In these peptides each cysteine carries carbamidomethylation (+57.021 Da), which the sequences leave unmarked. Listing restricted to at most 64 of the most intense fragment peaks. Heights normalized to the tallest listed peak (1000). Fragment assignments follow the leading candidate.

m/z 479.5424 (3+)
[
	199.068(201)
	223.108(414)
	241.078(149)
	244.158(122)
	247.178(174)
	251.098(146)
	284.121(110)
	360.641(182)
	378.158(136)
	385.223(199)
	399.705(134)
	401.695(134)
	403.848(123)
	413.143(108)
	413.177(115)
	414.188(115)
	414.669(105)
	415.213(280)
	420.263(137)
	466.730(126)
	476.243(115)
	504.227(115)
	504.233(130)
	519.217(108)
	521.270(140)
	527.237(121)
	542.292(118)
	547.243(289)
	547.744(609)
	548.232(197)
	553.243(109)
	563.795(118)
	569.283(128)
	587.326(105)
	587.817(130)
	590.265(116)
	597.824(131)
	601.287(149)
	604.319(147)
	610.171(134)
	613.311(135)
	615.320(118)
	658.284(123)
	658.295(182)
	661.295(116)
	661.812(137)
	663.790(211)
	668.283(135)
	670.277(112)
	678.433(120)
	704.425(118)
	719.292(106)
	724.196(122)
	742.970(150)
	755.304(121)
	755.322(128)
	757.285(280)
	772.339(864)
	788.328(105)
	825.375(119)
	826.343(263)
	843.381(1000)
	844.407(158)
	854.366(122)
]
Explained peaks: y6-17^2 = 378.158, y3 = 415.213, y9^2 = 547.243, y5 = 658.295, y6-17 = 755.322, y6 = 772.339, y7-18 = 825.375, y7-17 = 826.343, y7 = 843.381
Peptide: EDVSYANDQMHK
P(correct): 0.90
Lower-ranked matches: none close
Modifications: none; Elemental formula: C59H89N17O23S; Precursor mass error: +1.1 ppm; Matched intensity: 28%; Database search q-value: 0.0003; Protein match: Phosphoribosylamine--glycine ligase (purD, A0ABY6HXU8); Measured neutral mass: 1435.605 Da

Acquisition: Biological source: Candidatus Lokiarchaeum ossiferum. Experimental condition: material: formaldehyde-crosslinked cell lysate; treatment: IgG beads (control); extract: immunoprecipitation, on-bead digest. Digested with trypsin. Spectra were acquired on timsTOF HT.